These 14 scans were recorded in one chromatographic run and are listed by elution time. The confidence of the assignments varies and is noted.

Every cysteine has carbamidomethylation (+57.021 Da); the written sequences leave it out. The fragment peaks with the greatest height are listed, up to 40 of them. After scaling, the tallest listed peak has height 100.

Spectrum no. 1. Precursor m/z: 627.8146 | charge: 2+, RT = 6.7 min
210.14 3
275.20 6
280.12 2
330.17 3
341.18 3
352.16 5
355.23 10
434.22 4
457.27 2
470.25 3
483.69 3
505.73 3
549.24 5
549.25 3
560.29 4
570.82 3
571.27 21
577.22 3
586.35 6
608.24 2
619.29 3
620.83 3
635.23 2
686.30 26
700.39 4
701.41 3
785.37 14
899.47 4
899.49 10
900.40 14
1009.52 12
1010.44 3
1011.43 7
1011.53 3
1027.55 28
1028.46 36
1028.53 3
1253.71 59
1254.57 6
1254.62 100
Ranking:
* ILQDVHDTGEK [almost certain, 99%]
Calculated mass: 1253.6252 Da
Intensity explained: 58%
Order taken from the database: T8-K11
Marked peaks:
ion	m/z
internal DVH	352.16
b3	355.23
y4	434.22
b4	470.25
y9-H2O^2	505.73
y5	549.25
y10^2	571.27
p-NH3^2	619.29
y6	686.30
y7	785.37
y8	900.40
y9-H2O	1010.44
y9-NH3	1011.43
y9	1028.46
p	1254.62
Probable co-eluting peptide: LIQAQNPDVKK/2 at m/z 627.36, with y5 586.35, y6 700.39, y8 899.49, y9 1027.55

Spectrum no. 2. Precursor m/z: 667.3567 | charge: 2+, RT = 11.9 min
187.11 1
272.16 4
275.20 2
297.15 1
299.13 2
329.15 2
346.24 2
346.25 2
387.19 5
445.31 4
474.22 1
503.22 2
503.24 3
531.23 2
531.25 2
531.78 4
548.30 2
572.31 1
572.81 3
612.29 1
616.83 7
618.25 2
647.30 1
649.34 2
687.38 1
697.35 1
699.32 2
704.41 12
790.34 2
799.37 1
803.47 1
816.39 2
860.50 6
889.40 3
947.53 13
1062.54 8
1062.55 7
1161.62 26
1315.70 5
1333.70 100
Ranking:
* TAVDSGVCVVAKK [almost certain, 99%]
Calculated mass: 1332.7071 Da
Intensity explained: 83%
Order taken from the database: A11-K13
Marked peaks:
ion	m/z
b3	272.16
y3	346.25
b4	387.19
y4	445.31
b5	474.22
b6	531.23
y10^2	531.78
y11-H2O^2	572.31
y11-NH3^2	572.81
b7-H2O	612.29
y12^2	616.83
y6-NH3	687.38
y6	704.41
b8	790.34
y7	803.47
y8	860.50
b9	889.40
y9	947.53
y10	1062.55
y11	1161.62
p	1333.70

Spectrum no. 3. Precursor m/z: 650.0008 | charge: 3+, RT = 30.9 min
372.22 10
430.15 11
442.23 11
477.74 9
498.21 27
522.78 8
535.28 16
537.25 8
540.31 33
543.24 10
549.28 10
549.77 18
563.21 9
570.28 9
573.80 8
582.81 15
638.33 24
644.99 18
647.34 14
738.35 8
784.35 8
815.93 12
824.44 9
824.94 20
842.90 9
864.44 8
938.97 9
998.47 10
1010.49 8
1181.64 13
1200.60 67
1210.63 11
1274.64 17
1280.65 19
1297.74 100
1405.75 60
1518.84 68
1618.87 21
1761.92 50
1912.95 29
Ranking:
* ADNEILQMHDLKPAPGAK [highly likely, 90%]
Calculated mass: 1946.9884 Da
Intensity explained: 41%
Order taken from the database: L6-Q7, M8-K12, P13-A14, P15-K18
Marked peaks:
ion	m/z
y4	372.22
b4	430.15
y6	540.31
b5	543.24
y11-H2O^2	573.80
y11^2	582.81
y12-NH3^2	638.33
y15-NH3^2	815.93
y15^2	824.44
y17^2	938.97
y12-H2O	1274.64
y13	1405.75
y14	1518.84
y16	1761.92

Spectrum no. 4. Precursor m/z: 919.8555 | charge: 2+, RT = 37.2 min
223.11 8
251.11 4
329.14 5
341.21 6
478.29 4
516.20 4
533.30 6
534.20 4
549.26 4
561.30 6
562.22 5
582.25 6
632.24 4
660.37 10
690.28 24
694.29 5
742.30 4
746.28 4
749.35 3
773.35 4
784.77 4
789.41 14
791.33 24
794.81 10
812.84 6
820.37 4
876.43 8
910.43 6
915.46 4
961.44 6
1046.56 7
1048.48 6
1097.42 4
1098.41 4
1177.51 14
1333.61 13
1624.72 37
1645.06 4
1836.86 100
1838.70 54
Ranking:
* SYVNDYCQDMMEQR [about even, 60%]
Marked peaks:
ion	m/z
a2	223.11
b5-NH3	562.22
y5	694.29
b6	742.30
y6-H2O	791.33
y12^2	794.81
y8	1097.42
p	1838.70
Probable co-eluting peptide: LVQYGVESGITPECER/2 at m/z 918.94, with b5 561.30, b6 660.37, y8 961.44, b10 1046.56, y10 1177.51, y12 1333.61, y14 1624.72

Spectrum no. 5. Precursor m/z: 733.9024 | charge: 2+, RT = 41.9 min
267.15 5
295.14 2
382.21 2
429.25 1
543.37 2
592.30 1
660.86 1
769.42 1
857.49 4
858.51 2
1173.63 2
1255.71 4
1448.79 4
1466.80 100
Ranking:
* NPGLIDAGADLVRR [highly likely, 90%]
Calculated mass: 1465.8001 Da
Intensity explained: 88%
Order taken from the database: N1-P2, G3-L4, I5-D6, A7-D10, L11-R14
Marked peaks:
ion	m/z
b4	382.21
y8^2	429.25
y4	543.37
b6-H2O	592.30
y7-NH3	769.42
y8	857.49
y12	1255.71
p	1466.80

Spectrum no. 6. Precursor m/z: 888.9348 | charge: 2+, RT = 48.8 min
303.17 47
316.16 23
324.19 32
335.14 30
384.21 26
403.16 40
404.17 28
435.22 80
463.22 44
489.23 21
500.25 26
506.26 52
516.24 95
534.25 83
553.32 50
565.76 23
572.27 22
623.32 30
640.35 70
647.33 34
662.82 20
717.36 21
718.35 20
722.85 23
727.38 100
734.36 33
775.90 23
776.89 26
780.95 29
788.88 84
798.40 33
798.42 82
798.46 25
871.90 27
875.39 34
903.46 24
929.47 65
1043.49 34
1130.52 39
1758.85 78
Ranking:
* SIDFALSNMASSHIQR [almost certain, 99%]
Calculated mass: 1775.8625 Da
Intensity explained: 64%
Order taken from the database: S1-I2, D3-F4, H13-I14, Q15-R16
Marked peaks:
ion	m/z
y2	303.17
a4	435.22
b4	463.22
a5	506.26
b5-H2O	516.24
b5	534.25
y4	553.32
y10^2	565.76
y5-NH3	623.32
y5	640.35
b6	647.33
y13-NH3^2	722.85
y6	727.38
b7	734.36
y14^2	788.88
y7	798.42
y8	929.47
y9	1043.49
y10	1130.52

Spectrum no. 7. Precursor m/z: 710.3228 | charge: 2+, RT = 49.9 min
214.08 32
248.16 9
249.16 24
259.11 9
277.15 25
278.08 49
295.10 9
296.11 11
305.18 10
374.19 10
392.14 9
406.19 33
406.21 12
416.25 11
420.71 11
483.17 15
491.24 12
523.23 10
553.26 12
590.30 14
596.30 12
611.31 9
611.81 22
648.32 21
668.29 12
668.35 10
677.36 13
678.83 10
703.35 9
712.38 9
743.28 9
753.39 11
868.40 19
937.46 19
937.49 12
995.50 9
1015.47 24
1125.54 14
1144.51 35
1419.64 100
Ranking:
* FM[Oxidation]MGPYGCLVTK [highly likely, 90%]
Calculated mass: 1418.6397 Da
Intensity explained: 27%
Order taken from the database: F1-M2, M3-G4, G7-V10, T11-K12
Marked peaks:
ion	m/z
y2	248.16
b2	295.10
y7^2	420.71
b4	483.17
y6	677.36
b6	743.28
y8	937.49
y10	1125.54
p	1419.64

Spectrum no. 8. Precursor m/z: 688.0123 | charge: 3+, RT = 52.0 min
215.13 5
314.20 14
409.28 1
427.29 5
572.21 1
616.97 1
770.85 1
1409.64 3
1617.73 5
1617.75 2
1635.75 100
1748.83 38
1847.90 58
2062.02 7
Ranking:
* TIVLPETEDMRTIEATDK [less likely, 30%]
* TIVLPETEDMRTLEATDK [less likely, 30%]
Leucine and isoleucine cannot be told apart here.
Marked peaks (best match):
ion	m/z
b2	215.13
b3	314.20
b4-H2O	409.28
b4	427.29
internal PETED	572.21
y12	1409.64
y14-H2O	1617.75
y14	1635.75
y15	1748.83
y16	1847.90
p	2062.02

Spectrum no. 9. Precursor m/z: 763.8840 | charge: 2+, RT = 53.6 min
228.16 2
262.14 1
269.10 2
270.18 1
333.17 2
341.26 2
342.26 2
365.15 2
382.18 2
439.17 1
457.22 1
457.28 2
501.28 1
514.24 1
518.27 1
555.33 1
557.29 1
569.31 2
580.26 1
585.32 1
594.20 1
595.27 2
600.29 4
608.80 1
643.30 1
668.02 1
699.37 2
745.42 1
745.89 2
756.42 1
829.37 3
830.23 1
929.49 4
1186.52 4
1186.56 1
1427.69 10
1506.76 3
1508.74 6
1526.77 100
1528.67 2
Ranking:
* VKIDELDAYFADK [highly likely, 90%]
Calculated mass: 1525.7664 Da
Intensity explained: 68%
Order taken from the database: K2-I3, D4-E5, D7-A8, Y9-F10, D12-K13
Marked peaks:
ion	m/z
y2	262.14
y3	333.17
b3	341.26
b5	585.32
y5	643.30
y7	829.37
y10	1186.52
y12	1427.69
p	1526.77

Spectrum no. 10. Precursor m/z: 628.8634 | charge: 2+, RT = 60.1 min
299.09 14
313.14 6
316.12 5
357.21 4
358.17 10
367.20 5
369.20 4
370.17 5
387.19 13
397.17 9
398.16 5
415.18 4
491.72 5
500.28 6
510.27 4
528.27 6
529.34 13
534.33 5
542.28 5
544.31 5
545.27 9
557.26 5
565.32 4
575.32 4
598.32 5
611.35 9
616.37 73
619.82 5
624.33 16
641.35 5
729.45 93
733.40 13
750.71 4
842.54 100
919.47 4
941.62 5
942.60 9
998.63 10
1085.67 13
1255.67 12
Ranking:
* GNSGVILSQLLR [almost certain, 98%]
Calculated mass: 1255.7248 Da
Intensity explained: 73%
Order taken from the database: G1-N2, Q9-R12
Marked peaks:
ion	m/z
b4	316.12
internal SGVI	357.21
a5	387.19
b5-H2O	397.17
b5-NH3	398.16
b5	415.18
a6	500.28
b6-H2O	510.27
b6	528.27
y4	529.34
y10-H2O^2	534.33
y5	616.37
b7-NH3	624.33
b7	641.35
y6	729.45
y7	842.54
y8	941.62
y9	998.63
y10	1085.67

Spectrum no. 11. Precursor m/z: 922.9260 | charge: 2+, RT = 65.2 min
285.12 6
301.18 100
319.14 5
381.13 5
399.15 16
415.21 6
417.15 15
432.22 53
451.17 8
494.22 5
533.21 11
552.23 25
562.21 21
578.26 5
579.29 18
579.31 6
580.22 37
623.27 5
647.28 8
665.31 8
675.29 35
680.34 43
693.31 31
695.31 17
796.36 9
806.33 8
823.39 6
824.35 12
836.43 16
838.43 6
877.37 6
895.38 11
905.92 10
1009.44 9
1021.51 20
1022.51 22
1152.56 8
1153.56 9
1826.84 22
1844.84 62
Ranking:
* EATDYLMANGVTFMPGK [almost certain, 99%]
Calculated mass: 1843.8485 Da
Intensity explained: 81%
Order taken from the database: E1-D4, G10-V11, P15-K17
Marked peaks:
ion	m/z
y3	301.18
b4-H2O	399.15
b4	417.15
y4	432.22
a5	552.23
b5-H2O	562.21
y5	579.29
b5	580.22
a6	665.31
b6-H2O	675.29
y6	680.34
b6	693.31
b7-H2O	806.33
b7	824.35
y8	836.43
b8-H2O	877.37
b8	895.38
b9	1009.44
y10	1021.51
y10 13C	1022.51
y11	1152.56
y11 13C	1153.56
p	1844.84

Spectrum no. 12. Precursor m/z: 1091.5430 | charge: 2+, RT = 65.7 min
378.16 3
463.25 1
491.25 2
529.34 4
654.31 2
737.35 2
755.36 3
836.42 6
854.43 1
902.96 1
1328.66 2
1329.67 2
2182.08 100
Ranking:
* DVYLYTVPDTHAYDLQIR [highly likely, 90%]
Calculated mass: 2181.0742 Da
Intensity explained: 100%
Order taken from the database: D1-Y3, P8-D14, L15-R18
Marked peaks:
ion	m/z
b3	378.16
a4	463.25
b4	491.25
y4	529.34
b5	654.31
b6-H2O	737.35
b6	755.36
b7-H2O	836.42
b7	854.43
y15^2	902.96
y11	1328.66
y11 13C	1329.67
p	2182.08

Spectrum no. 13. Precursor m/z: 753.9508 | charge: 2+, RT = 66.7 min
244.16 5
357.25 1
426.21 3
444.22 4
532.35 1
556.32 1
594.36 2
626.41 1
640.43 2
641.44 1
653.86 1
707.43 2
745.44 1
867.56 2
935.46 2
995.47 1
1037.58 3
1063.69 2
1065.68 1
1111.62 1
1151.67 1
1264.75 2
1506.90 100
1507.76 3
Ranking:
* [Gln->pyro-Glu]-QFGKPVQVGIIIPK [highly likely, 90%]
Calculated mass: 1505.8970 Da
Intensity explained: 86%
Order taken from the database: Q1-K4, P5-V6, Q7-V8, G9-I10, P13-K14
Marked peaks:
ion	m/z
y2	244.16
y3	357.25
b4-H2O	426.21
b4	444.22
y10^2	532.35
y6	640.43
p-NH3^2	745.44
y8	867.56
b10	1037.58
y10	1063.69
p	1506.90

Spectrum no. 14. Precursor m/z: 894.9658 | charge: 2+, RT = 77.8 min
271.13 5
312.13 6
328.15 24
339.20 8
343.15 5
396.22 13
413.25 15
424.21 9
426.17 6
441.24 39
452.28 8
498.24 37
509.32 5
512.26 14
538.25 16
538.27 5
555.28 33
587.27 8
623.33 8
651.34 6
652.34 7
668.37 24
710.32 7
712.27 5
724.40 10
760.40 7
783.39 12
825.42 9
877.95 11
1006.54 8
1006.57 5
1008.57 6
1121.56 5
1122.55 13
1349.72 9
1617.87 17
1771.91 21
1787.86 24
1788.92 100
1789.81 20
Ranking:
* GNVGINLDPANLIMYGK [almost certain, 99%]
Calculated mass: 1787.9240 Da
Intensity explained: 63%
Order taken from the database: G1-N2, P9-N11, M14-K17
Marked peaks:
ion	m/z
b3	271.13
b4	328.15
internal PANL	396.22
a5	413.25
b5-NH3	424.21
b5	441.24
y4	498.24
b6-NH3	538.25
b6	555.28
b7-NH3	651.34
b7	668.37
y6	724.40
b8	783.39
y9	1006.54
y10	1121.56
y15	1617.87
p	1788.92

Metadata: Digestion: trypsin.